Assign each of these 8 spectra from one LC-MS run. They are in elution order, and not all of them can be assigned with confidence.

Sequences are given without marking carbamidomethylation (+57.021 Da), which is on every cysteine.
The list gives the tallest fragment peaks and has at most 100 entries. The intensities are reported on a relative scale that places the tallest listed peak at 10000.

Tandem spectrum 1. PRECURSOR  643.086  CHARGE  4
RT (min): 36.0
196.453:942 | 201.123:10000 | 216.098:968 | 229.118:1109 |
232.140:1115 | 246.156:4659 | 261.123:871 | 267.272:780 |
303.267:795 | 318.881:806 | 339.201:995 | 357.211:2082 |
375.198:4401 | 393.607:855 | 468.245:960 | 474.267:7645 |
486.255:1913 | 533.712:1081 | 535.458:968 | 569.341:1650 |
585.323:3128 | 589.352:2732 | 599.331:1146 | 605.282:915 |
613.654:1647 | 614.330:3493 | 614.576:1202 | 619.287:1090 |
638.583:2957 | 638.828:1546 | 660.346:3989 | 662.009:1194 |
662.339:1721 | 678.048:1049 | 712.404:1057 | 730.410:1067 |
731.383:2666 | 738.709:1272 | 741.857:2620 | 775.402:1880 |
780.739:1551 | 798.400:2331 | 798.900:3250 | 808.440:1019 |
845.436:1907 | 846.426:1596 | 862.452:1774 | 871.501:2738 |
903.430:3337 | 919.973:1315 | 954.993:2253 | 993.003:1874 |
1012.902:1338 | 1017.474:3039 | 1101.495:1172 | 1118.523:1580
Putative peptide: DIKEVPYKIVQHTNGDAWVEAR with an M+1 precursor (very high, 99%)
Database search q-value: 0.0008
Protein match: Iron-sulfur cluster biogenesis chaperone, mitochondrial (CTHT_0033740, G0S5V3)
Species: Chaetomium thermophilum
Matched peaks:
a2: 201.123
internal TN: 216.098
b2: 229.118
y2: 246.156
internal PY: 261.123
b3-H2O: 339.201
b3: 357.211
y3: 375.198
b4-H2O: 468.245
y4: 474.267
b4: 486.255
b5: 585.323
y11-H2O^2+: 619.287
p-NH3^4+: 638.583
p-NH3^4+ M+1: 638.828
y5: 660.346
y17^3+: 662.009
y17^3+ M+1: 662.339
y6: 731.383
y13^2+: 741.857
y20^3+: 780.739
y14^2+: 798.400
y14^2+ M+1: 798.900
b7: 845.436
y15^2+: 862.452
y8: 903.430
b17^2+: 954.993
y9: 1017.474
y10-NH3: 1101.495
y10: 1118.523

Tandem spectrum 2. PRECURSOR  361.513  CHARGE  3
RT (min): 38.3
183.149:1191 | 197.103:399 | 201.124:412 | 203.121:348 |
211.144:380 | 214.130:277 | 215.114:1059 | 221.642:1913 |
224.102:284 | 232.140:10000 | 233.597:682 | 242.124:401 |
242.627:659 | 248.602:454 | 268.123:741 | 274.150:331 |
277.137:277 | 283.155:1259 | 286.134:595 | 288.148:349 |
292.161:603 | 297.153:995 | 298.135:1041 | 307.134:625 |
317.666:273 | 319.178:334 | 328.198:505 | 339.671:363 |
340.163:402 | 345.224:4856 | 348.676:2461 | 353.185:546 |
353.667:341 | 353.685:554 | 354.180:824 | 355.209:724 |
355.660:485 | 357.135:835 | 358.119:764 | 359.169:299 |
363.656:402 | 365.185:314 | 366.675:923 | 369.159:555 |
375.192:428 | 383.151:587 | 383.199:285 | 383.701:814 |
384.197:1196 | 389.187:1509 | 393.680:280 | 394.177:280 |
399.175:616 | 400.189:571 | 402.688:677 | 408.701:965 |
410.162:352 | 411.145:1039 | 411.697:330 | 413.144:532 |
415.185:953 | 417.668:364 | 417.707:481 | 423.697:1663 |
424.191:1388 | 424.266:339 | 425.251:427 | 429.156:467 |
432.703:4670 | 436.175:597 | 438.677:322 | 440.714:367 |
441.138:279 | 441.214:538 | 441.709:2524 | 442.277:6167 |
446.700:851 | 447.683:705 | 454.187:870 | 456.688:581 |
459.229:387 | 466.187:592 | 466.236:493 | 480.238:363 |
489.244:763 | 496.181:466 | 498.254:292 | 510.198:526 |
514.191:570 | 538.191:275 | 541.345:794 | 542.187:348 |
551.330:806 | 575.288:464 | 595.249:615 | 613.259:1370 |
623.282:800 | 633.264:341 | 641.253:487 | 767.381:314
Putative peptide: no peptide assigned

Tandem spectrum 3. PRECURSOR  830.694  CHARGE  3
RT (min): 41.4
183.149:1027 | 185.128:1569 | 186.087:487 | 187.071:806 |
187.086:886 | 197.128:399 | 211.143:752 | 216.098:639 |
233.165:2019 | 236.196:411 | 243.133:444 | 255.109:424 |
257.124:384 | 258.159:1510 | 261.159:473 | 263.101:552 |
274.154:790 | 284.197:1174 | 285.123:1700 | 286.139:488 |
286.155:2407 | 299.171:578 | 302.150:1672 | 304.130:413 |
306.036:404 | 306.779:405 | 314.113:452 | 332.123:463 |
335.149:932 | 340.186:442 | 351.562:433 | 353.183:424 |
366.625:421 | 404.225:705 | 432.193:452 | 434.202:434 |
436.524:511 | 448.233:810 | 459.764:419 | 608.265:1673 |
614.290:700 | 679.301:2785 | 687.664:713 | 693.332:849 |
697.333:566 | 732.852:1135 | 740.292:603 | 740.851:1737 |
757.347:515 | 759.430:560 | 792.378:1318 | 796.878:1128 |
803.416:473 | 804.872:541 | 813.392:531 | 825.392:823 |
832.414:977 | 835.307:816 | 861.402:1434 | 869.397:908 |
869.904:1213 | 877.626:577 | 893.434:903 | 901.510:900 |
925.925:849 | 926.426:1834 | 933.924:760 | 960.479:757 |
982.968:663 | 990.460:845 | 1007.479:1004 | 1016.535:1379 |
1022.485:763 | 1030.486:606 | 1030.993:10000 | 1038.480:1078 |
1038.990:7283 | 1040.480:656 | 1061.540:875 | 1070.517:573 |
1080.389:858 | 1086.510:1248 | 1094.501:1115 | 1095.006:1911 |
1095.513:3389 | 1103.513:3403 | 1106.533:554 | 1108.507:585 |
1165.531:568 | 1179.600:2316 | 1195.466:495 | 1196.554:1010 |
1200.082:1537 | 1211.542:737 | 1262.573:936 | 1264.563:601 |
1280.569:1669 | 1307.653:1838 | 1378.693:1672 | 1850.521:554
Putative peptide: EGICGSCAM(+15.99)NIN(+0.98)GTNTLACLCR with an M+1 precursor (low, 55%); or EGICGSCAM(+15.99)NINGTNTLACLCR with an M+2 precursor (very low, 35%)
Protein match: Succinate dehydrogenase [ubiquinone] iron-sulfur subunit, mitochondrial (CTHT_0054850, G0SBU7)
Species: Chaetomium thermophilum
Matched peaks for the leading candidate:
b2: 187.071
y2: 335.149
y3: 448.233
y4: 608.265
y5: 679.301
y12^2+: 697.333
y6: 792.378
b8: 835.307
y7: 893.434
y8: 1007.479
y11-H2O: 1262.573
y11: 1280.569

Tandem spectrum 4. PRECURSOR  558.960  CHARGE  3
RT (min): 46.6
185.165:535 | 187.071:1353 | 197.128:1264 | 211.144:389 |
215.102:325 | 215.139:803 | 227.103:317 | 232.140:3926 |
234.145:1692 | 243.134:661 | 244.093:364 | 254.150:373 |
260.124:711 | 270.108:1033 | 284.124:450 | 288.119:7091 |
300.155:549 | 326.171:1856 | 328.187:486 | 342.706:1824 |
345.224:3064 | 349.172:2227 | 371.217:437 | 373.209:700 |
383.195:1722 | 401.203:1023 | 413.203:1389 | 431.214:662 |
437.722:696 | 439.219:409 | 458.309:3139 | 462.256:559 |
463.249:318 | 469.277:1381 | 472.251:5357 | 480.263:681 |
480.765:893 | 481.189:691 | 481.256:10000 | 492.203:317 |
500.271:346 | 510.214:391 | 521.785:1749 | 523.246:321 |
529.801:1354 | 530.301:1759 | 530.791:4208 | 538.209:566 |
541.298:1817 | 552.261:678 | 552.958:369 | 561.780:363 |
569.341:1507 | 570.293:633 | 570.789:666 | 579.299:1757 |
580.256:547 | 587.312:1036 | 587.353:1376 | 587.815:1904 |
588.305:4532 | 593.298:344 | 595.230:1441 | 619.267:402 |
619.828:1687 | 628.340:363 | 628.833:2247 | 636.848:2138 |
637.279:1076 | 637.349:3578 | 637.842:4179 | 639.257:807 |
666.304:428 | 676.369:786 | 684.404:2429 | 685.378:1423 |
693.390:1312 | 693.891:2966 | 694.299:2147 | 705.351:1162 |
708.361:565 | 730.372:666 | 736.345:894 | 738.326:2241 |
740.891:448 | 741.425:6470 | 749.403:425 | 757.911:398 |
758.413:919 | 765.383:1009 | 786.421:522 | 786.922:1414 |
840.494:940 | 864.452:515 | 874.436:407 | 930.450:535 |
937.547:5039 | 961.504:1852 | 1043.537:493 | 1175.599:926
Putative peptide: TGEIVDVPVGPELLGR plus an aluminium ion in place of three protons (+23.958 Da), site not determined (high, 90%)
Protein match: ATP synthase subunit alpha (CTHT_0073120, G0SHR7)
Species: Chaetomium thermophilum
Matched peaks:
internal GE: 187.071
internal VP: 197.128
internal EI-CO: 215.139
internal PE: 227.103
y2: 232.140
internal EI: 243.134
internal PVG: 254.150
a3: 260.124
b3-H2O: 270.108
internal GPE: 284.124
b3: 288.119
internal GEI: 300.155
y6^2+: 342.706
y3: 345.224
y7^2+: 371.217
a4: 373.209
b4-H2O: 383.195
b4: 401.203
y4: 458.309
y9^2+: 469.277
internal EIVD(+23.96): 481.189
b5: 500.271
p-H2O^3+: 552.958
y5-H2O: 569.341
y11-H2O^2+: 579.299
y5: 587.353
y11^2+: 588.305
y12-H2O^2+: 628.833
y12^2+: 637.842
b6: 639.257
y6: 684.404
y13-H2O^2+: 685.378
b7: 738.326
y7: 741.425
y8: 840.494
y9: 937.547
y11: 1175.599

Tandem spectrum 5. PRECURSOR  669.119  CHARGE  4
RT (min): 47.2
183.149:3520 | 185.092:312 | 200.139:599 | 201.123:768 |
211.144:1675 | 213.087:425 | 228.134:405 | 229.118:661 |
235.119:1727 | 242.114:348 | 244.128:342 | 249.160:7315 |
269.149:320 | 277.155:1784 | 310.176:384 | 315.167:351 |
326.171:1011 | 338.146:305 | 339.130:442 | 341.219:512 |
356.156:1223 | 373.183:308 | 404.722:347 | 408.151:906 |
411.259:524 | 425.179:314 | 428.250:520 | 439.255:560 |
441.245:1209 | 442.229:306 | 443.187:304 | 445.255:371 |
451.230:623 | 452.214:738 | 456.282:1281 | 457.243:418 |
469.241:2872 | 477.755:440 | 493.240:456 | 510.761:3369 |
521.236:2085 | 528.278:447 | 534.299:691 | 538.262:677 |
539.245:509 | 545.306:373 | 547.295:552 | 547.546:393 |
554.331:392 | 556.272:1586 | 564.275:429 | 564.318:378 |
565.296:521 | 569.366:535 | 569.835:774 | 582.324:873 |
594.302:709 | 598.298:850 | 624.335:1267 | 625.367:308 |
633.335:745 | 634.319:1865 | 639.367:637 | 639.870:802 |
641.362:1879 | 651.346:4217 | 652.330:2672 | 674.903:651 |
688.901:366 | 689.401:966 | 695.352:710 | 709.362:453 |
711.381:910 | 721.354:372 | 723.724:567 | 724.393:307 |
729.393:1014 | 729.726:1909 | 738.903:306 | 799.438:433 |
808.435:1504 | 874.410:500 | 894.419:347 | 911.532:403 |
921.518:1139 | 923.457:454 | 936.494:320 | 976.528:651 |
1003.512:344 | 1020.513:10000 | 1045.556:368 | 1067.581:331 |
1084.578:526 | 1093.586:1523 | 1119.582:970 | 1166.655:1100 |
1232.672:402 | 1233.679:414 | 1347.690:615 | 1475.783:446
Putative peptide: IYPLPHTYVIKDLVPDLTHFYK with an M+1 precursor (very high, 99%)
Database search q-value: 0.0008
Protein match: Succinate dehydrogenase [ubiquinone] iron-sulfur subunit, mitochondrial (CTHT_0054850, G0SBU7)
Species: Chaetomium thermophilum
Matched peaks:
a2: 249.160
b2: 277.155
y2: 310.176
internal PDL: 326.171
y6^2+: 404.722
internal PLPH: 445.255
internal VIKD: 456.282
y3: 457.243
y8^2+: 510.761
internal PDLTH: 564.275
y4: 594.302
internal PHTYV: 598.298
y5: 695.352
internal PLPHTY: 709.362
internal PHTYVI: 711.381
y18^3+: 729.393
y18^3+ M+1: 729.726
y20^3+: 799.438
y6: 808.435
y7: 923.457
y16^2+: 976.528
y8: 1020.513
b9: 1084.578
y18^2+: 1093.586
y9: 1119.582
y10: 1232.672
y10 M+1: 1233.679
y11: 1347.690
y12: 1475.783

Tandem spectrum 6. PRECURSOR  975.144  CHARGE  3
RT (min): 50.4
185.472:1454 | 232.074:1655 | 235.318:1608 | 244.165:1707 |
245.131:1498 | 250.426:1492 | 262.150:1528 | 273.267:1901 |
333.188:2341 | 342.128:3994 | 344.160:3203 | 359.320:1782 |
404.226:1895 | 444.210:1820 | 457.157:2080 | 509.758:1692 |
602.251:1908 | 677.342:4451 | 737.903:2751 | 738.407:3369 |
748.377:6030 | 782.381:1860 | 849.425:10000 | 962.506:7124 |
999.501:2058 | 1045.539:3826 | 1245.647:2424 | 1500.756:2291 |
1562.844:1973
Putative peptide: LSLNEPYTVAGVDPEDLM(+15.99)LTACLAASR with an M+1 precursor (moderate, 80%); or LSLN(+0.98)EPYTVAGVDPEDLM(+15.99)LTACLAASR (very low, 10%)
Protein match: Plasma membrane ATPase (CTHT_0008510, G0S027)
Species: Chaetomium thermophilum
Matched peaks for the leading candidate:
internal AC: 232.074
y2: 262.150
y3: 333.188
internal DPE: 342.128
y4: 404.226
internal SLNE: 444.210
internal DPED: 457.157
internal PEDLM(+15.99): 602.251
y6: 677.342
y7: 748.377
y14^2+: 782.381
y8: 849.425
y9: 962.506
b9-H2O: 999.501
y10-CH4SO: 1045.539

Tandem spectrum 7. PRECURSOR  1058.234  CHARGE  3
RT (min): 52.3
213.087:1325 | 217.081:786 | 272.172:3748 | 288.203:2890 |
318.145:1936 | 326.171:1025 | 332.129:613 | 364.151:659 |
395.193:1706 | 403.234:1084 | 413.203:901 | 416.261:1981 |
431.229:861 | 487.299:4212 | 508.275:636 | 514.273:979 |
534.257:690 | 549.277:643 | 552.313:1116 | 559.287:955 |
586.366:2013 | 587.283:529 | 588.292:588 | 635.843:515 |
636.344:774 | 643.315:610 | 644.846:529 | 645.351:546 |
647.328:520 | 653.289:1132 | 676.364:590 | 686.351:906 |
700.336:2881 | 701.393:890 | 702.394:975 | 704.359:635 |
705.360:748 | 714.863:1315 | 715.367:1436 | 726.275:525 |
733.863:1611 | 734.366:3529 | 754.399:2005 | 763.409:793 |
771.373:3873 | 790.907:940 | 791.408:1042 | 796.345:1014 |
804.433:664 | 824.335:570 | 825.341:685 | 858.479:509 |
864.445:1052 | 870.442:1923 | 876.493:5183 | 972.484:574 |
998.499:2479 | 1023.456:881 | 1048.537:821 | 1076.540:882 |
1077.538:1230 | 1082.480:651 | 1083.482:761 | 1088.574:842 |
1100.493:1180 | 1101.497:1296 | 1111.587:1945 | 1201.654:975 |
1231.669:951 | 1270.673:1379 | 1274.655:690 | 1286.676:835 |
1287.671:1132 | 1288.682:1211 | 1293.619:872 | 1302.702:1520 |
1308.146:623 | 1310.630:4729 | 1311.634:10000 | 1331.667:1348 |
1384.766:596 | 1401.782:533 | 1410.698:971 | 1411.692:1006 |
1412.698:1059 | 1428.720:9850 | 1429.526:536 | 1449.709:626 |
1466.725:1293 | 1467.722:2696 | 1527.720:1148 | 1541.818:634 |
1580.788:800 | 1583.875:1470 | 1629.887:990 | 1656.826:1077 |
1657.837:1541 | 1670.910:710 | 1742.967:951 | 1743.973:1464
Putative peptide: LTIHSPNIPDLSLIDLPGYIQVAGENQPR with an M+2 precursor (very high, 99%)
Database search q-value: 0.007
Protein match: Dynamin-like GTPase MGM1, mitochondrial (MGM1, G0SGC7)
Species: Chaetomium thermophilum
Matched peaks:
y2: 272.172
internal PGY: 318.145
internal IPD: 326.171
internal PDLS: 413.203
internal LPGY: 431.229
y4: 514.273
b5: 552.313
internal PGYIQ: 559.287
b12-H2O^2+: 635.843
b12-H2O^2+ M+1: 636.344
y5: 643.315
b12^2+: 644.846
b12^2+ M+1: 645.351
y6: 700.336
b13^2+: 701.393
y13^2+: 714.863
y13^2+ M+1: 715.367
b7: 763.409
y7: 771.373
b8-H2O: 858.479
y8: 870.442
b8: 876.493
y9: 998.499
b10: 1088.574
y10: 1111.587
b11: 1201.654
b12-H2O: 1270.673
y11: 1274.655
b12: 1288.682
y12: 1331.667
b13: 1401.782
y13-H2O: 1410.698
y13-NH3: 1411.692
y13-NH3 M+1: 1412.698
y13: 1428.720
y14: 1541.818
b15: 1629.887
y15: 1656.826
y15 M+1: 1657.837
b16: 1742.967
b16 M+1: 1743.973

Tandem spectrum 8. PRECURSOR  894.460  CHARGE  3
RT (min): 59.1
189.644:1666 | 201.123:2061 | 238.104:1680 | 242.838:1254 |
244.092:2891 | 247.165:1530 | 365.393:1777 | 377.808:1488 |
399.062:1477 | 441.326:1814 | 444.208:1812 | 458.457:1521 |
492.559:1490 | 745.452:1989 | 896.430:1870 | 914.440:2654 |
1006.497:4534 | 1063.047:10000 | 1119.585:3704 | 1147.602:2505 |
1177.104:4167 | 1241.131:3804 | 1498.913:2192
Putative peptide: SLQDIIAILGMDELSEADKLTVER and a sodium ion in place of a proton (+21.982 Da), position not fixed by the fragments (low, 40%)
Matched peaks:
b2: 201.123
internal QD: 244.092
b4: 444.208
y6: 745.452
y16^2+: 914.440
y18^2+: 1006.497
y19^2+: 1063.047
y20^2+: 1119.585
y10: 1147.602
y21^2+: 1177.104
y22^2+: 1241.131

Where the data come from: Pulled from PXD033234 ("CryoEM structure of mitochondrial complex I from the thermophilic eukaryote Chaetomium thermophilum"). Species: Thermochaetoides thermophila. Sample details: material: purified mitochondrial complex I. The proteins underwent trypsin digestion. The instrument in this experiment was Orbitrap Fusion Lumos; ions were fragmented by HCD.